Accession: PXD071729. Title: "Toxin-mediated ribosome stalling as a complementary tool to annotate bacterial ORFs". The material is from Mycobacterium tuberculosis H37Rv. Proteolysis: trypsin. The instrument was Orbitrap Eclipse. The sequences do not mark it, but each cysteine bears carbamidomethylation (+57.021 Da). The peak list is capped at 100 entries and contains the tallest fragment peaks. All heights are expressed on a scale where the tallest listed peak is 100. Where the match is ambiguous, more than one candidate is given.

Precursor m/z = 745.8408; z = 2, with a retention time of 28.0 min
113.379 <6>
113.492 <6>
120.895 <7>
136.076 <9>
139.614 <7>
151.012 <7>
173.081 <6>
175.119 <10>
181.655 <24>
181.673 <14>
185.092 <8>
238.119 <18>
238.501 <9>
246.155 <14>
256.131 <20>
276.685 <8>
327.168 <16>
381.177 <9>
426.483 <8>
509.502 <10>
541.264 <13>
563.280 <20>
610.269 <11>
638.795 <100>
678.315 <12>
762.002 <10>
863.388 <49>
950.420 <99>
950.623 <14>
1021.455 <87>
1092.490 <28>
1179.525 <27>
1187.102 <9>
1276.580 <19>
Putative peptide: VDPSAASGQDSTEAR [secure, 99%]
Elemental formula: C58H95N19O27 | Theoretical neutral mass: 1489.6645 Da | Matched intensity: 75% | Backbone bonds with an ion: 9 of 14 | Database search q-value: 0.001 | Species: Mycobacterium tuberculosis | Order not shown by the fragments: V1-D2, G8-D10, S11-E13
Ion assignments: 175.119 = y1 | 185.092 = int PS | 238.119 = int PSA-H2O | 246.155 = y2 | 256.131 = int PSA | 327.168 = int PSAA | 381.177 = b4-H2O | 541.264 = b6 | 563.280 = y5 | 638.795 = y13 2+ | 863.388 = y8 | 950.420 = y9 | 1021.455 = y10 | 1092.490 = y11 | 1179.525 = y12 | 1276.580 = y13